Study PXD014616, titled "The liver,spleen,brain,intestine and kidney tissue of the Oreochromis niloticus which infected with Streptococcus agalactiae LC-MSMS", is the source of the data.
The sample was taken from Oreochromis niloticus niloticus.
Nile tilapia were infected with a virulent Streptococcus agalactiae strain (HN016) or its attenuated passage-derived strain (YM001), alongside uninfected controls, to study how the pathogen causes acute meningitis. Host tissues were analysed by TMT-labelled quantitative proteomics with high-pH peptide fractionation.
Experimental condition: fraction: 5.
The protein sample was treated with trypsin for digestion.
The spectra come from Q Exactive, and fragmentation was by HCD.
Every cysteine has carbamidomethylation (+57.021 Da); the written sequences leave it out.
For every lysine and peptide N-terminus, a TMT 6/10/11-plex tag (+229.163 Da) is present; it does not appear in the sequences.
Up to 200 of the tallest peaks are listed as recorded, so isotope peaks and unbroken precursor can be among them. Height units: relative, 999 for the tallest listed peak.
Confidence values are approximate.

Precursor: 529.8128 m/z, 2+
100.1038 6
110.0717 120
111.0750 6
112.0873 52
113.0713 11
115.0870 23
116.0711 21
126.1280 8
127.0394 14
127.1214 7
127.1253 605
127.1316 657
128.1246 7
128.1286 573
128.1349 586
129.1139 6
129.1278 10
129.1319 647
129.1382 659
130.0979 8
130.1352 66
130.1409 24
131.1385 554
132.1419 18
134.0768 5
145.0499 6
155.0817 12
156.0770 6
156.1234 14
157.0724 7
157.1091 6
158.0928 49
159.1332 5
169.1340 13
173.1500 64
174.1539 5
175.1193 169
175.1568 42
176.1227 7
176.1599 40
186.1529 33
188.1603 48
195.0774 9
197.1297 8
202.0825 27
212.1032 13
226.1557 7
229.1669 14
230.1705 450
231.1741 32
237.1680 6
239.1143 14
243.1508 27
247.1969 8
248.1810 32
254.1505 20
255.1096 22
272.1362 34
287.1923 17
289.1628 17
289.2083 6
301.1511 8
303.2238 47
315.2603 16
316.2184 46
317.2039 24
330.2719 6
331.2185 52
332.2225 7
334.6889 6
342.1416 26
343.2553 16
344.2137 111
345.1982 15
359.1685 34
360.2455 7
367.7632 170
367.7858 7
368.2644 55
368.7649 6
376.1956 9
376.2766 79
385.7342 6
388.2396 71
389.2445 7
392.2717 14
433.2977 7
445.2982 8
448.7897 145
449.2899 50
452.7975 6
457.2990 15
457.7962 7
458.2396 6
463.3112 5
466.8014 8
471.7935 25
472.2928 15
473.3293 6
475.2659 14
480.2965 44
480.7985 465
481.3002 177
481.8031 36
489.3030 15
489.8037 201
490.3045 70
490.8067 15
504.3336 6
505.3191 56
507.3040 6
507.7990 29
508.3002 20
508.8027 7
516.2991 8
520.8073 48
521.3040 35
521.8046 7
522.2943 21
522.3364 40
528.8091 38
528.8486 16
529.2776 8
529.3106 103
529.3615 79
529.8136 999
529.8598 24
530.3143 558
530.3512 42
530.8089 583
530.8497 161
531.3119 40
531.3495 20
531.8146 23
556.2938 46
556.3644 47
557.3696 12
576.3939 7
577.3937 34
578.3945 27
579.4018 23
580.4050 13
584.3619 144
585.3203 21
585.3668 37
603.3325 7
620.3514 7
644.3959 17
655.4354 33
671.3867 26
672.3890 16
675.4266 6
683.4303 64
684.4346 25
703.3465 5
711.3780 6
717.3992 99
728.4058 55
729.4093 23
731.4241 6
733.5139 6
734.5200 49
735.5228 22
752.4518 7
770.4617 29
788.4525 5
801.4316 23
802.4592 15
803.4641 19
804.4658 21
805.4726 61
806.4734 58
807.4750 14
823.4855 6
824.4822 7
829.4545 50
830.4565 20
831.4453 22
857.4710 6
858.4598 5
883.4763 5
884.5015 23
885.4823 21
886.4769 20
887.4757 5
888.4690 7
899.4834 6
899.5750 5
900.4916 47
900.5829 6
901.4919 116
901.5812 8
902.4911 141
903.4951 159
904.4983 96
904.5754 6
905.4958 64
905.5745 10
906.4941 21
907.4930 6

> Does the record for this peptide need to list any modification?
The answer is no.

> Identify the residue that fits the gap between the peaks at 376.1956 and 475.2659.
The gap amounts to 99.0703; the matching residue is valine (V) at residue mass 99.0684.

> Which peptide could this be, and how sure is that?
TGPVVSNR
Probability: 99%
Lower-ranked matches: none

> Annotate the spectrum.
175.1193 y1 | 289.1628 y2 | 376.1956 y3 | 475.2659 y4 | 671.3867 y6 | 728.4058 y7 | 331.2185 b1 | 388.2396 b2 | 584.3619 b4 | 683.4303 b5 | 770.4617 b6 | 884.5015 b7 | 157.1091 y1-H2O | 158.0928 y1-NH3 | 272.1362 y2-NH3 | 359.1685 y3-NH3 | 458.2396 y4-NH3 | 711.3780 y7-NH3 | 752.4518 b6-H2O | 303.2238 a1 | 360.2455 a2 | 457.2990 a3 | 556.3644 a4 | 655.4354 a5 | 520.8073 p-H2O++ | 529.8136 p++ | 112.0873 immonium R-NH3 | 129.1139 immonium R | 230.1705 tag ion | 126.1280 reporter ion | 127.1214 reporter ion | 127.1253 reporter ion | 127.1316 reporter ion | 128.1246 reporter ion | 128.1286 reporter ion | 128.1349 reporter ion | 129.1278 reporter ion | 129.1319 reporter ion | 129.1382 reporter ion | 130.1352 reporter ion | 130.1409 reporter ion | 131.1385 reporter ion | 132.1419 reporter ion 13C | 176.1227 y1 13C | 231.1741 tag ion 13C | 332.2225 b1 13C | 389.2445 b2 13C | 521.3040 p-H2O++ 13C | 521.8046 p-H2O++ 13C2 | 530.3143 p++ 13C | 557.3696 a4 13C | 585.3668 b4 13C | 672.3890 y6 13C | 684.4346 b5 13C | 729.4093 y7 13C